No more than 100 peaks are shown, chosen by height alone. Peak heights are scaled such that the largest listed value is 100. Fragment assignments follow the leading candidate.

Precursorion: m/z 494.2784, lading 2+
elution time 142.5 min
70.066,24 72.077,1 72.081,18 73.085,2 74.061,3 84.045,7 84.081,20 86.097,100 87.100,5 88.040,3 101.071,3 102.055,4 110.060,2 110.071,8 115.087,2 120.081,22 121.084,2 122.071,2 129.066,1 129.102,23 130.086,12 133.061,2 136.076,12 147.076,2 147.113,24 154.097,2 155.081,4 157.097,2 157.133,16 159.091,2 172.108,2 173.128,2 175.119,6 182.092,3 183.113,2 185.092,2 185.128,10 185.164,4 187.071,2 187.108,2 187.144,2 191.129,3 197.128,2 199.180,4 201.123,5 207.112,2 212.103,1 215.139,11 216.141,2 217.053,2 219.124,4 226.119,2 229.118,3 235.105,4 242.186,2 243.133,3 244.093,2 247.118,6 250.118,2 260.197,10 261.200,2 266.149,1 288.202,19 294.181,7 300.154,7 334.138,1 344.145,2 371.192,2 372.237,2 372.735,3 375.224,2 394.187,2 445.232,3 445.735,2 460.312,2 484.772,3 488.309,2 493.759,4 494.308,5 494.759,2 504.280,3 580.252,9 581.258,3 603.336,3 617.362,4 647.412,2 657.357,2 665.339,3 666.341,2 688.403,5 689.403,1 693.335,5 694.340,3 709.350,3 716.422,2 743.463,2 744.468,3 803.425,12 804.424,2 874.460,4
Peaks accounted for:
86.097	L/I immonium
288.202	y2
157.133	a2
803.425	y7
185.128	b2
300.154	b3
175.119	y1
87.100	L/I immonium+i
688.403	y6
617.362	y5
874.460	y8
504.280	y4
74.061	T immonium
88.040	D immonium
371.192	b4
804.424	y7+i
689.403	y6+i
Top hit: LADALTDLR
Probability: 0.99
Calculated monoisotopic mass: 986.5397 Da
Precursor mass error: +2.6 ppm
Bonds covered: 7 of 8

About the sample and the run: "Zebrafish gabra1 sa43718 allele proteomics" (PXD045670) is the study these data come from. This sample is of Danio rerio origin. Conditions of this sample: material: whole brain homogenate. The proteins underwent trypsin digestion. The peptides were measured on Q Exactive.